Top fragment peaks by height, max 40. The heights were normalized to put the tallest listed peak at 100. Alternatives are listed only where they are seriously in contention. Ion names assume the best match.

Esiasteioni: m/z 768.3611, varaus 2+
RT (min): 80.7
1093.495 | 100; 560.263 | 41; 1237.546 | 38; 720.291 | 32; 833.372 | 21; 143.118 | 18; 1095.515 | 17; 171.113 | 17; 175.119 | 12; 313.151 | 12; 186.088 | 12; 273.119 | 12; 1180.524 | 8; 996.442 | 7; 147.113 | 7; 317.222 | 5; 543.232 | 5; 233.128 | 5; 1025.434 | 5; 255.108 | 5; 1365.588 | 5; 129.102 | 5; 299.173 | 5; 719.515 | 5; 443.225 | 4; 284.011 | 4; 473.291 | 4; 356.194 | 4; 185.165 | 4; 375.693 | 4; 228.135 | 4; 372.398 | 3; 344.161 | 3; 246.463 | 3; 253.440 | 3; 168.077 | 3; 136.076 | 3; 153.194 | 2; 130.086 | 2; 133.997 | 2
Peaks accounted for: imm Y at 136.076; a2 at 143.118; b2 at 171.113; y1 at 175.119; internal QG at 186.088; internal VQ at 228.135; internal QGS-18 at 255.108; internal QGS at 273.119; b3 at 299.173; b4 at 356.194; b5 at 443.225; y4-17 at 543.232; y4 at 560.263; y5 at 720.291; y6 at 833.372; y7 at 996.442; y8 at 1093.495; y9 at 1180.524; y10 at 1237.546
Best hit: AVQGSPYLC[+57.0215]PQC[+57.0215]R - 99%
Modifications: carbamidomethylation on C9 and carbamidomethylation on C12
Molecular formula: C64H102N20O20S2
Calculated mass: 1534.7021 Da
Matched intensity: 77%
Source protein: E3 ubiquitin/ISG15 ligase TRIM25 (TRIM25, Q14258)
Location: 42-54
Species: Homo sapiens
Observed mass: 1534.708 Da
Stretches of unproven order: A1-V2, P10-C12

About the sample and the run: The sample originates from Homo sapiens. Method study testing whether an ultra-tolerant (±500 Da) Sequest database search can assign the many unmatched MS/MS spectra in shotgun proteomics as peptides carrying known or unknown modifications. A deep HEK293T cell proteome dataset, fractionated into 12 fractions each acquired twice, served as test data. Conditions of this sample: strain: HEK293T; material: cells; method: Q Exactive, data-dependent MS/MS. Peptides were fragmented with HCD.